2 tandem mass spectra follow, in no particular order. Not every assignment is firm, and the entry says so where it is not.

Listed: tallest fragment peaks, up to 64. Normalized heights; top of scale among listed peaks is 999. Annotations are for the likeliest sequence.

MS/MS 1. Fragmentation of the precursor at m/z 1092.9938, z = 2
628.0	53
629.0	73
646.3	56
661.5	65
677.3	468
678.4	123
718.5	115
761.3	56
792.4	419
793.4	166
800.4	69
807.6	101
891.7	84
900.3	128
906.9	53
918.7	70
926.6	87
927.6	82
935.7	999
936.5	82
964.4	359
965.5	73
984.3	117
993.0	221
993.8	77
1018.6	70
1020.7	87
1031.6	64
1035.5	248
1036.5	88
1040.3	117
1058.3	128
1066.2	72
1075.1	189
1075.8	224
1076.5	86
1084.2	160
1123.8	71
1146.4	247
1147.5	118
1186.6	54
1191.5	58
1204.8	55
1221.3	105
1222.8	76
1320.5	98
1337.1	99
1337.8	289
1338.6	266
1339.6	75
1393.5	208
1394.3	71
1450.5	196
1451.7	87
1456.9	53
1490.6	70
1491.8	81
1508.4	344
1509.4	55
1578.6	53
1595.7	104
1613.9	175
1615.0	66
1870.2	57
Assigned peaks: 677.3 y6, 792.4 y7, 964.4 y9, 1035.5 y10, 1450.5 y13, 1613.9 y14, 807.6 y14(2+), 900.3 y16(2+), 935.7 y17(2+), 993.0 y18(2+), 1221.3 b11, 1393.5 b13, 1508.4 b14, 1595.7 b15, 1018.6 y10-17, 1320.5 y12-17, 926.6 y17-18(2+), 718.5 b7-17, 1490.6 b14-18, 1578.6 b15-17, 1084.2 prec-18(2+), 678.4 y6+i, 793.4 y7+i, 965.5 y9+i, 1036.5 y10+i, 1394.3 b13+i, 1509.4 b14+i, 1615.0 y14+i
Proposed sequence: LSDAGQYLC(+71.04)QAGDDSNSNKK - moderate, 75%

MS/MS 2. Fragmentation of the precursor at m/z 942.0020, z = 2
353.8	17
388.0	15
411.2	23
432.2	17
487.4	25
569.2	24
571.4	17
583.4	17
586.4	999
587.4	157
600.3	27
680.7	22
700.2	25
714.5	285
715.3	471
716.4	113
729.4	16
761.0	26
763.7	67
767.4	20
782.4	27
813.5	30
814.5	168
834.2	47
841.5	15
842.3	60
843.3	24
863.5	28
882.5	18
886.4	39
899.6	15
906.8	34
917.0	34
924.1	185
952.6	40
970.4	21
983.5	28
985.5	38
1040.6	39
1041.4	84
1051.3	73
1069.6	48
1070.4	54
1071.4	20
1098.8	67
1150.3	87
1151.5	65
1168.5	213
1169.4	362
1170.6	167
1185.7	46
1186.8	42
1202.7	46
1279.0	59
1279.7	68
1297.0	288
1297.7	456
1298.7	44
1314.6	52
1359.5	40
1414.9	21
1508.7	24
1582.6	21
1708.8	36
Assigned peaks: 814.5 y7, 1040.6 y9, 714.5 y12(2+), 1069.6 b9, 1708.8 b15, 1041.4 a9, 587.4 b5 or y5, 715.3 y6 or b6, 1168.5 y10 or b10, 1297.0 b11 or y11
Proposed sequence: E(+14.02)LAKMKQEPVKPEEGR - moderate, 70%; else ELAKMK(+14.02)QEPVKPEEGR - very low, 5%; else ELAK(+14.02)MKQEPVKPEEGR - very low, 5%
Same sequence; the site is what is uncertain.

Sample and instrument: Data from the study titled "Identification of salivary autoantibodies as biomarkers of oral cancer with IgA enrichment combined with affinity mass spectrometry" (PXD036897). Organism of origin: Homo sapiens. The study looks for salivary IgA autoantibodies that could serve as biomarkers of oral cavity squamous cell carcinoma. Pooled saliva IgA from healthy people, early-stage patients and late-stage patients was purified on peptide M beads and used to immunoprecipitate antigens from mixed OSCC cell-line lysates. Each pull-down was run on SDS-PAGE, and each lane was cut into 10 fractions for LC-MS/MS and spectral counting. The sample: run type: fraction series; strain: OECM-1 and SCC4 cell lysate (mixed); material: antigens immunoprecipitated with salivary IgA; treatment: pull-down with pooled salivary IgA (peptide M beads); extract: SDS-PAGE in-gel tryptic digest; fraction: gel slice 06. Cleavage enzyme: trypsin. The peptide ions were fragmented by CID; the mass spectrometer was LTQ Orbitrap XL. Fragment m/z values are accurate only to about 0.5.